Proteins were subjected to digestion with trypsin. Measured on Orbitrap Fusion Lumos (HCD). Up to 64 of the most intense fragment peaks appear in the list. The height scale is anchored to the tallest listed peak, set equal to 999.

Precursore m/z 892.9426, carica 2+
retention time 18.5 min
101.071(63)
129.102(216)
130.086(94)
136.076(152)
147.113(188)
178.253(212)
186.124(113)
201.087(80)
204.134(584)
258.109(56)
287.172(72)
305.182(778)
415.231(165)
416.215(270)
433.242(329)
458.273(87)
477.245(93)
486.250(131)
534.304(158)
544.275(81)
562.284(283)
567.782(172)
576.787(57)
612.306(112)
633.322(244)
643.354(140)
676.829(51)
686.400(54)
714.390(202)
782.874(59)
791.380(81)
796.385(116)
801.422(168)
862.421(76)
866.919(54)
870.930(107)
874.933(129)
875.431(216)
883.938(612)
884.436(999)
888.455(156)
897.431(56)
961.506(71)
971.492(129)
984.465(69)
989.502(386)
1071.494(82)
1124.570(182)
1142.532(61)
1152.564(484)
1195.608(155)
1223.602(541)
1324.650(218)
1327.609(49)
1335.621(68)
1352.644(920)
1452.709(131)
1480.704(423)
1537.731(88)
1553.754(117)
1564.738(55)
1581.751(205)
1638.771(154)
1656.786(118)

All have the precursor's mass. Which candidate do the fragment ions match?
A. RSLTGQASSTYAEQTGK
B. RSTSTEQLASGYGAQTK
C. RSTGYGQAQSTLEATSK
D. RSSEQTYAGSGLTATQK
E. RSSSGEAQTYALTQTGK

The answer is RSLTGQASSTYAEQTGK, option A. Per candidate, the matched b and y ions number 28 for A, 4 for B, 2 for C, 2 for D and 10 for E.

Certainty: 0.99
Fragment annotation:
p-NH3 2+	884.436
b13	1352.644
y3	305.182
p-H2O 2+	883.938
y2	204.134
b12	1223.602
b11	1152.564
b14	1480.704
b10	989.502
y4	433.242
y5	562.284
y4-NH3	416.215
y6	633.322
a13	1324.650
y1-H2O	129.102
b15	1581.751
b7	714.390
y1	147.113
a11	1124.570
b11-H2O 2+	567.782
b8	801.422
y4-H2O	415.231
b9	888.455
a12	1195.608
b16	1638.771
imm(Y)	136.076
b6	643.354
a14	1452.709
b10-H2O 2+	486.250
b10-H2O	971.492
a15	1553.754
y7	796.385
y2-H2O	186.124
b12 2+	612.306
y1-NH3	130.086
b4	458.273
y10	1071.494
y5-H2O	544.275
b15 2+	791.380
internal AE	201.087
y3-H2O	287.172
a10	961.506
y9	984.465
b13-NH3	1335.621
imm(Q)	101.071
y11	1142.532
b15-NH3 2+	782.874
b11 2+	576.787
y8	897.431
internal EQ	258.109
b15-NH3	1564.738
a7	686.400
b13 2+	676.829
y13	1327.609